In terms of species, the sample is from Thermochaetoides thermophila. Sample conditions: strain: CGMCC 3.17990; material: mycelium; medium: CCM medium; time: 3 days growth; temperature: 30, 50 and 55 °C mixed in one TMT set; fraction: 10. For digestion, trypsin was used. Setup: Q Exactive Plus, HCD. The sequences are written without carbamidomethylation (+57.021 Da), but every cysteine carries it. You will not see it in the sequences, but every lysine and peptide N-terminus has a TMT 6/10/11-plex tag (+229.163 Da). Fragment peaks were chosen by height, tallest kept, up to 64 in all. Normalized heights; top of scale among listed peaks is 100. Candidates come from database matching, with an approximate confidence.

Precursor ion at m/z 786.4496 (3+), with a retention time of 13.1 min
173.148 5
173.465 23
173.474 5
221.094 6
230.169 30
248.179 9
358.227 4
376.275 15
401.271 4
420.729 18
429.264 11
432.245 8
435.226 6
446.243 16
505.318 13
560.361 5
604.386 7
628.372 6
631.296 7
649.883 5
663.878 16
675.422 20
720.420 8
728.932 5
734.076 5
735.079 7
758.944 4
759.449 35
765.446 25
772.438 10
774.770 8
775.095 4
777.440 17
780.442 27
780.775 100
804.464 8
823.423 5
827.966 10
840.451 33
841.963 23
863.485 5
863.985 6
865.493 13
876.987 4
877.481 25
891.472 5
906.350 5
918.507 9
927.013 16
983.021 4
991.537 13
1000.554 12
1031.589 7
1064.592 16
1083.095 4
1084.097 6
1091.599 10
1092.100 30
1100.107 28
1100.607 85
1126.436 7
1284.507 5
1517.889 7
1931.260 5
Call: QNRPDKELNEAVEK
Assignment confidence: 99%
Modified residues: only the fixed ones
Monoisotopic mass: 2356.3319 Da
Precursor error: -2.1 ppm
Order taken from the database: N2-R3, P4-D5, K6-E7
Ion assignments:
173.148 5 unassigned
173.465 23 unassigned
173.474 5 unassigned
221.094 6 unassigned
230.169 30 cleaved tag
248.179 9 unassigned
358.227 4 b1
376.275 15 y1
401.271 4 unassigned
420.729 18 b5++
429.264 11 unassigned
432.245 8 unassigned
435.226 6 unassigned
446.243 16 unassigned
505.318 13 y2
560.361 5 unassigned
604.386 7 y3
628.372 6 b3
631.296 7 unassigned
649.883 5 unassigned
663.878 16 b7++
675.422 20 y4
720.420 8 b8++
728.932 5 unassigned
734.076 5 unassigned
735.079 7 unassigned
758.944 4 unassigned
759.449 35 y9++
765.446 25 unassigned
772.438 10 unassigned
774.770 8 unassigned
775.095 4 unassigned
777.440 17 b9++
780.442 27 precursor-H2O+++
780.775 100 precursor-NH3+++
804.464 8 y5
823.423 5 b5-NH3
827.966 10 unassigned
840.451 33 b5
841.963 23 b10++
863.485 5 unassigned
863.985 6 unassigned
865.493 13 y11++
876.987 4 unassigned
877.481 25 b11++
891.472 5 unassigned
906.350 5 unassigned
918.507 9 y6
927.013 16 b12++
983.021 4 b13-NH3++
991.537 13 b13++
1000.554 12 y13++
1031.589 7 y7
1064.592 16 unassigned
1083.095 4 unassigned
1084.097 6 unassigned
1091.599 10 unassigned
1092.100 30 unassigned
1100.107 28 unassigned
1100.607 85 unassigned
1126.436 7 unassigned
1284.507 5 unassigned
1517.889 7 y9
1931.260 5 unassigned